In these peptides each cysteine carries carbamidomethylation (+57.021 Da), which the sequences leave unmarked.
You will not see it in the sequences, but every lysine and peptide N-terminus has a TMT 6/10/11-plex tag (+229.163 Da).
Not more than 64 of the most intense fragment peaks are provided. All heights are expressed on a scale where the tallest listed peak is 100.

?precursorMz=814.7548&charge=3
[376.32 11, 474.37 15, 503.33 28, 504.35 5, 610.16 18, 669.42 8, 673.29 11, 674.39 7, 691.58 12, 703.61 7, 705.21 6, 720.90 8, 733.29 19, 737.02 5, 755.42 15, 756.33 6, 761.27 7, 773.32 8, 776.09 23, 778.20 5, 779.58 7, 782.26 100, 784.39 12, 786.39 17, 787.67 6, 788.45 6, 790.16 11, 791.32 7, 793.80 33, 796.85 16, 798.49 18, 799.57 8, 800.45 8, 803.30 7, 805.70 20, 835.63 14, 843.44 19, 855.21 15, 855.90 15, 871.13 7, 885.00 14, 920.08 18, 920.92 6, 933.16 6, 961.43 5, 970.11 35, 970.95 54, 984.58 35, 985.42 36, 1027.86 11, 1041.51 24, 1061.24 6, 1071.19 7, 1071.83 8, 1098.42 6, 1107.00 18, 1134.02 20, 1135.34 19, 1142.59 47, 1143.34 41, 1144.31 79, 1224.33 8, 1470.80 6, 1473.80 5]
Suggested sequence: ASDTEAGKYQCVAELWR
Probability correct: 0.99
Other possibilities: none
Mods: only the fixed ones | Elemental formula: C101[13C]8H170N26[15N]2O33S | Monoisotopic mass: 2441.2415 Da | Precursor mass error: +0.4 ppm | Intensity explained: 32% | Bonds covered: 11 of 16 | Taxon: Homo sapiens
Peak labels:
970.95 → y14 2+
985.42 → b14 2+
503.33 → b3
1041.51 → b15 2+
843.44 → b7-H2O
733.29 → b5
920.08 → y13 2+
610.16 → b8 2+
786.39 → b6-H2O
855.21 → y12 2+
474.37 → y3
755.42 → b10 2+ or y6-H2O
885.00 → b12 2+
835.63 → b11 2+
691.58 → b9 2+
1027.86 → y15 2+
773.32 → y6
1071.83 → y16 2+
504.35 → b3 isotope

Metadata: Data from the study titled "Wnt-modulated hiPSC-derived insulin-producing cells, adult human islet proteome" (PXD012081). Taxonomy: Homo sapiens. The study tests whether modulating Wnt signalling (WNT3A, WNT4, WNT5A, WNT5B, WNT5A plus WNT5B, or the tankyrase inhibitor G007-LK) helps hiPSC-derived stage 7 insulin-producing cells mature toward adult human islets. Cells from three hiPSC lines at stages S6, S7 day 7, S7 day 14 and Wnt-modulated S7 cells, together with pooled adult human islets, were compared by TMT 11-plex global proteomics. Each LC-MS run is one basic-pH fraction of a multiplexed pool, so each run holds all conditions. Experimental condition: run type: fraction series; material: hiPSC-derived pancreatic endocrine cells and adult pancreatic islets (mixed in TMT pool); extract: basic pH reversed-phase peptide fraction. Digestion enzyme: trypsin. Precursors were fragmented using CID; instrument: Orbitrap Fusion. Fragment tolerance: 0.5 m/z.